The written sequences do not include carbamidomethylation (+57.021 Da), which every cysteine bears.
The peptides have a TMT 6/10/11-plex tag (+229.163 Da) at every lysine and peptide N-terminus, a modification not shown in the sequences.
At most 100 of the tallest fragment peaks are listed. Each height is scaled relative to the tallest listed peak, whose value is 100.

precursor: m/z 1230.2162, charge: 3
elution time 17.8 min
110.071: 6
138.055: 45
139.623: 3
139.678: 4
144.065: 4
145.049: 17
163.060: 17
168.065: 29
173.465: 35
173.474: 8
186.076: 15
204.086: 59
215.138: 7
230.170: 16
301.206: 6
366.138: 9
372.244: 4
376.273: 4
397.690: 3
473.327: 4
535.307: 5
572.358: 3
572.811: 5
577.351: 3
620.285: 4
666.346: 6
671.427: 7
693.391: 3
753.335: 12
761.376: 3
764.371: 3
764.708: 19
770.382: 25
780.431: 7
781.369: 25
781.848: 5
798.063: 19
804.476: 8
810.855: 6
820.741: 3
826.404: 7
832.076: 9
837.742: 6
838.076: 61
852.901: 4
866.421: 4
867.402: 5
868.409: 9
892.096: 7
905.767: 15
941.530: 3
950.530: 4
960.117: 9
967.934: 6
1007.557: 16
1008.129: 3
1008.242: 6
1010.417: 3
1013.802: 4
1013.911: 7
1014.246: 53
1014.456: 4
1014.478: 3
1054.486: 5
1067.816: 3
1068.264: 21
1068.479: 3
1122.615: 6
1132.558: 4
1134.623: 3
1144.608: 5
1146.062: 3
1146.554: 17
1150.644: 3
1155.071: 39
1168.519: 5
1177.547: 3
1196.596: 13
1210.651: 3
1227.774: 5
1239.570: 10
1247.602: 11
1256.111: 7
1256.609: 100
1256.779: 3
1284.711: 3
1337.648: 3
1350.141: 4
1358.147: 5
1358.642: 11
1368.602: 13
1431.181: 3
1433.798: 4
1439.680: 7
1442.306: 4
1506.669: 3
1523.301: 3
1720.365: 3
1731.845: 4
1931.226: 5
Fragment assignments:
376.273 y1 +K
577.351 y3 +SN
804.476 y6 +GGI
941.530 y7 +H
301.206 b1 +A
372.244 b2 +A
535.307 b3 +Y
666.346 b4 +M
781.369 b5 +D
868.409 b6 +S
1054.486 b7 +W
1168.519 b8 +N
1239.570 b9 +A
1368.602 b10 +E
753.335 b11^2 +H
781.848 b12^2 +G
138.055 HexNAc fragment
144.065 HexNAc fragment
168.065 HexNAc-2H2O
186.076 HexNAc-H2O
204.086 HexNAc
366.138 HexHexNAc
770.382 Y0^3
838.076 Y1^3
905.767 Y2^3
1013.802 Y4^3
1067.816 Y5^3
1155.071 Y0^2
1256.609 Y1^2
1358.147 Y2^2
110.071 Imm-H
230.170 whole tag
1358.642 Y2^2 isotope
Hits:
#1 AAYMDSWNAEHGGISN(+1378.48)K isolated at M+1 90%
Mods: an N-glycan of composition HexNAc2Hex6 on N16
Calculated mass: 3686.6069 Da
Matched intensity: 54%
Source protein: Probable alpha/beta-glucosidase agdC (CTHT_0050770, G0SD45)
Measured neutral mass: 3687.627 Da (M+1 peak)

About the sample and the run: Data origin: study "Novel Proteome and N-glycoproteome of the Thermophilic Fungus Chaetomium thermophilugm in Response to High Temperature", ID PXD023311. Sample from Thermochaetoides thermophila. Experimental condition: strain: CGMCC 3.17990; material: mycelium; medium: CCM medium; time: 3 days growth; temperature: 30, 50 and 55 °C mixed in one TMT set; fraction: 18. The protease used was trypsin. Fragmentation was carried out by HCD, with Q Exactive Plus as the instrument.